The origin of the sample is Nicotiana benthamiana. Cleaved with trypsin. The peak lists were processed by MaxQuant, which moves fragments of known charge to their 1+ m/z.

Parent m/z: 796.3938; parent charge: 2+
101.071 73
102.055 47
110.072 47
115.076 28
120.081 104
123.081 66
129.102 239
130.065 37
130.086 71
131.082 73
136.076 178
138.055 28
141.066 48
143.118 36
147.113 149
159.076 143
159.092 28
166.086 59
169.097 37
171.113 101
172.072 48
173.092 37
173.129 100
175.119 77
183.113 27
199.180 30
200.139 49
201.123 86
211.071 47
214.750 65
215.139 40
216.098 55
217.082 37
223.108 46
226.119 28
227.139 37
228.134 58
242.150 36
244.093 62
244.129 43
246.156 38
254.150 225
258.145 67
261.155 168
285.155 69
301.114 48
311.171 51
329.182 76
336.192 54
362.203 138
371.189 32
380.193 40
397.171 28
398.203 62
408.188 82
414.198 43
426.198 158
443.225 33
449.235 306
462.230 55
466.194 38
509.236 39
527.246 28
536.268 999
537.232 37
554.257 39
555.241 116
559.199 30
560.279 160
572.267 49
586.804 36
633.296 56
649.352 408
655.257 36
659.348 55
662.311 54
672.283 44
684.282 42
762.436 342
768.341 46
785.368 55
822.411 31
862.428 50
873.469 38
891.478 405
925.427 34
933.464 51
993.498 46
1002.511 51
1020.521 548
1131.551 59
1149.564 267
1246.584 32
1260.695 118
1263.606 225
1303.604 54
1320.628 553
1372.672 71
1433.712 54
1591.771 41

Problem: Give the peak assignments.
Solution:
ion	m/z
imm E	102.055
y1-H2O	129.102
y1-NH3	130.086
a2	131.082
b2-H2O	141.066
LG-CO internal	143.118
y1	147.113
b2	159.076
LG internal	171.113
GN internal	172.072
SL-CO internal	173.129
SL-H2O internal	183.113
SL internal	201.123
TN internal	216.098
NE internal	244.093
y2-NH3	244.129
b3-H2O	254.150
SLG internal	258.145
y2	261.155
LGN internal	285.155
GNE internal	301.114
b4-H2O	311.171
b4	329.182
y3	362.203
LGNE internal	414.198
b5-NH3	426.198
b5	443.225
y4	449.235
y5	536.268
b6-H2O	554.257
b6-NH3	555.241
b6	572.267
y6	649.352
b7-NH3	684.282
y7	762.436
y8-H2O	873.469
y8	891.478
b9-H2O	925.427
y9-H2O	1002.511
y9	1020.521
y10-H2O	1131.551
y10	1149.564
y11-NH3	1246.584
y11	1263.606
y12-NH3	1303.604
y12	1320.628
y13	1433.712
p	1591.771

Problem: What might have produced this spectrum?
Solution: ASLGNEEELISSTNK
Probability correct: 99%
Alternatives: -

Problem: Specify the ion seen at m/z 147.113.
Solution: Identity of m/z 147.113: y1 - the last residue (K), charge 1+.

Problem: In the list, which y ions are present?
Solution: y1, y2, y3, y4, y5, y6, y7, y8, y9, y10, y11, y12 and y13.